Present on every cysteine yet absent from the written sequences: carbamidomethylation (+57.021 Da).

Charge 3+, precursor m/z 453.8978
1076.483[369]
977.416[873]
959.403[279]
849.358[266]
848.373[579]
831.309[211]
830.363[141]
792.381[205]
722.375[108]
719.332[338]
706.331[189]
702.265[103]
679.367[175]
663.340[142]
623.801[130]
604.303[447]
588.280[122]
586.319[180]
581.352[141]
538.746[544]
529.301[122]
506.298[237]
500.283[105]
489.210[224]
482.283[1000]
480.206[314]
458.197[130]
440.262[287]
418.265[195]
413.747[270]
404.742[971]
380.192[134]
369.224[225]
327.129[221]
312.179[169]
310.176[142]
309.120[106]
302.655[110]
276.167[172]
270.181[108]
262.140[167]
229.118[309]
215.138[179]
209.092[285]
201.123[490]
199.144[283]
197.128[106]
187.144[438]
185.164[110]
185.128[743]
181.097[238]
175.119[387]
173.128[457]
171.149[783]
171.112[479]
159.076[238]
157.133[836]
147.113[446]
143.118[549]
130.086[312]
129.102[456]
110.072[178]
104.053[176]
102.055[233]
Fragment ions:
147.113 y1+ +K
262.140 y2+ +D
604.303 y5+ +GRE
302.655 y5++
719.332 y6+ +D
848.373 y7+ +E
977.416 y8+ +E
489.210 y8++
1076.483 y9+ +V
538.746 y9++
588.280 y10++ +V
623.801 y11++ +A
185.128 b2+ +IA
129.102 y1-H2O+
130.086 y1-NH3+
830.363 y7-H2O+
959.403 y8-H2O+
480.206 y8-H2O++
157.133 a2+
270.181 int AVV
458.197 int EDGR
102.055 E immonium
ID: IAVVEEDGREDK [99%]
Chemical formula: C56H94N16O23
Calculated mass: 1358.6678 Da
Precursor mass error: +2.8 ppm
Share of listed intensity explained: 40%
Backbone bonds with an ion: 9 of 11
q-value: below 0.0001
Protein: Liprin-alpha-2 (PPFIA2, O75334)
Location: 755-766
Protein's organism: Homo sapiens
Measured neutral mass: 1358.672 Da
Stretches of unproven order: G8-E10

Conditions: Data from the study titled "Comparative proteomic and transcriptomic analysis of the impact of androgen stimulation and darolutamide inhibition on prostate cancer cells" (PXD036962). The sample comes from Homo sapiens. VCaP cells lysed in 5% SDS, trypsin digestion (S-trap), high-pH reverse phase fractionation into 6 fractions, 2 h nanoLC-MS/MS on Q Exactive Plus, label-free quantification with MaxQuant. Conditions of this sample: strain: VCaP; material: prostate cancer cell line. enzyme=trypsin. Instrument and fragmentation method: Q Exactive Plus, HCD.